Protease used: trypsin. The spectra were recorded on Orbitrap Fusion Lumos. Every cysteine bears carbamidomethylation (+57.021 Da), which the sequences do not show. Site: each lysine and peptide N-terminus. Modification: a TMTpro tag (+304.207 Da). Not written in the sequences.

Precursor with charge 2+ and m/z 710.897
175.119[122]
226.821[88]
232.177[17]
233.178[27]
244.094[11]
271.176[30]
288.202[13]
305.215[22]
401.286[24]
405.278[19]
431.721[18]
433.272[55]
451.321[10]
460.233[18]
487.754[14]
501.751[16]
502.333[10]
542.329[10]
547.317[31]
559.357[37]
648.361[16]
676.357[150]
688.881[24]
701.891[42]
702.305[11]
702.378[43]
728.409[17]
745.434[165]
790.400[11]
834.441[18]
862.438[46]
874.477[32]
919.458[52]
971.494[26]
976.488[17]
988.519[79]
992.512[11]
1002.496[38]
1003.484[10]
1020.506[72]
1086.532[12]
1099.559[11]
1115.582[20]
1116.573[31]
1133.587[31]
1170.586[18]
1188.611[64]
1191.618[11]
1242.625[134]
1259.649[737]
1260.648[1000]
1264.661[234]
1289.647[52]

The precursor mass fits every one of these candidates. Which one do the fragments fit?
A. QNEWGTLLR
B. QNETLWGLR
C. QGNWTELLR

A, which is QNEWGTLLR. In terms of matched b and y ions, the counts are 15 for A, 9 for B and 7 for C.

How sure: 99%
What each peak is:
175.12,y1+
271.18,y2-NH3+
288.20,y2+
305.22,cleaved tag
401.29,y3+
405.28,a1+
433.27,b1+
502.33,y4+
542.33,y5-NH3+
547.32,b2+
559.36,y5+
648.36,a3+
676.36,b3+
701.89,precursor-H2O++
702.38,precursor-NH3++
728.41,y6-NH3+
745.43,y6+
834.44,a4+
862.44,b4+
874.48,y7+
919.46,b5+
971.49,y8-NH3+
988.52,y8+
992.51,a6+
1002.50,b6-H2O+
1003.48,b6-NH3+
1020.51,b6+
1115.58,b7-H2O+
1116.57,b7-NH3+
1133.59,b7+